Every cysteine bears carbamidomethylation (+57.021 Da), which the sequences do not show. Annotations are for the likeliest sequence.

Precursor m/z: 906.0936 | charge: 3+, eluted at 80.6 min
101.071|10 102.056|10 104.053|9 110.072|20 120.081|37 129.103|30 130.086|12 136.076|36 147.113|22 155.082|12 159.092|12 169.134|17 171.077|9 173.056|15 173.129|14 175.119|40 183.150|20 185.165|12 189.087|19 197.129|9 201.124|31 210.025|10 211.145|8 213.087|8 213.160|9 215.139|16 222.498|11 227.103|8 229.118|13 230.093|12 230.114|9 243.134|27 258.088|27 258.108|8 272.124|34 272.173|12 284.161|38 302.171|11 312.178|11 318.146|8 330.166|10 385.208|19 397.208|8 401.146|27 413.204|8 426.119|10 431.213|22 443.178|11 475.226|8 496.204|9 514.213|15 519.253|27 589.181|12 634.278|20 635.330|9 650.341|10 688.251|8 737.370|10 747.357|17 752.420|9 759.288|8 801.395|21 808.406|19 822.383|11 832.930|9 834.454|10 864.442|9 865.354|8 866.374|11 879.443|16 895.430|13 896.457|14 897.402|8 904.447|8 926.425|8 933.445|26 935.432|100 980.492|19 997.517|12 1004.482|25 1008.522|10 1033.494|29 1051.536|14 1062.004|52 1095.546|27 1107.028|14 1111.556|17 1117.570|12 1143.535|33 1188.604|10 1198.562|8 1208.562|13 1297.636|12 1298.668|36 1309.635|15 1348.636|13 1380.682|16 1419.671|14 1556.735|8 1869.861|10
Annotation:
  175.119 y(1)+
  519.253 y(4)+
  634.278 y(5)+
  747.357 y(6)+
  933.445 y(7)+
  1004.482 y(8)+
  1117.570 y(9)+
  1188.604 y(10)+
  1348.636 y(11)+
  1419.671 y(12)+
  1556.735 y(13)+
  822.383 y(14)++
  1869.861 y(16)+
  935.432 y(16)++
  1033.494 y(18)++
  1062.004 y(19)++
  1143.535 y(20)++
  189.087 b(2)+
  302.171 b(3)+
  431.213 b(4)+
  926.425 y(16)-H2O++
  171.077 b(2)-H2O+
  284.161 b(3)-H2O+
  413.204 b(4)-H2O+
  318.146 internal-YGP
  330.166 internal-SLE
  101.071 imm. Q
  102.056 imm. E
  110.072 imm. H
  136.076 imm. Y
  159.092 imm. W
Peptide: TSLEYGPVPESHACALAWLDTQDR
How sure: almost certain
Not ruled out: none close
Modified residues: only the fixed ones; Precursor mass error: -0.3 ppm; Intensity explained: 40%; From protein: Aldehyde dehydrogenase family 16 member A1 (ALDH16A1, Q8IZ83); Neutral mass: 2715.259 Da; Order taken from the database: T1-S2, P7-V8, P9-E10, T21-D23

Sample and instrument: The sample derives from Homo sapiens. The sample: material: bladder tissue; method: LC-MS/MS, Q Exactive HF. Fragmentation method: HCD.